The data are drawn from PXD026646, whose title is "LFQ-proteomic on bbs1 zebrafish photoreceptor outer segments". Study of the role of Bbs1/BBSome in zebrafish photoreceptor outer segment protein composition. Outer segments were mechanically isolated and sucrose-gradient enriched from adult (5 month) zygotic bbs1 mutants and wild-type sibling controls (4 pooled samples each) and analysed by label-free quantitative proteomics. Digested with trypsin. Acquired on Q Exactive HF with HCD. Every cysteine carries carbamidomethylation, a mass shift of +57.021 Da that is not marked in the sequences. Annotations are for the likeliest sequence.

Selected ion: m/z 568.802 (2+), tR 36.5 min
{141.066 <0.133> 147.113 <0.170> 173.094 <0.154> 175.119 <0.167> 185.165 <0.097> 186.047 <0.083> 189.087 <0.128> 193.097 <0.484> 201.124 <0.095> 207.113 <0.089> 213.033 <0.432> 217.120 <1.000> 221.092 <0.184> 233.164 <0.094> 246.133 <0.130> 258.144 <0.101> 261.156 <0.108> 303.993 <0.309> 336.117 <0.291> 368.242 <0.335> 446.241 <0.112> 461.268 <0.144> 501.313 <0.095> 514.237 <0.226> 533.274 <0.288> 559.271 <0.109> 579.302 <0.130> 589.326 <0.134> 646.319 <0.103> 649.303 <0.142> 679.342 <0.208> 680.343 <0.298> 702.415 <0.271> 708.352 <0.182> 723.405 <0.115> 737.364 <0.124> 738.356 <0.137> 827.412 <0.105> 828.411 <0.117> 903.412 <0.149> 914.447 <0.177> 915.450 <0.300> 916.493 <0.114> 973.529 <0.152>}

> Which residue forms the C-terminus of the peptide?
K, that is, lysine.

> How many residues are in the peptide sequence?
It contains 10 residues.

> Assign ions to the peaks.
147.113 (y1 +K), 261.156 (y2 +N), 461.268 (y4 +TV), 589.326 (y5 +Q), 702.415 (y6 +I), 916.493 (y8 +DV), 973.529 (y9 +G), 221.092 (b2 +YG), 336.117 (b3 +D), 193.097 (a2)

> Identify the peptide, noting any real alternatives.
YGDVIQTVNK [99%]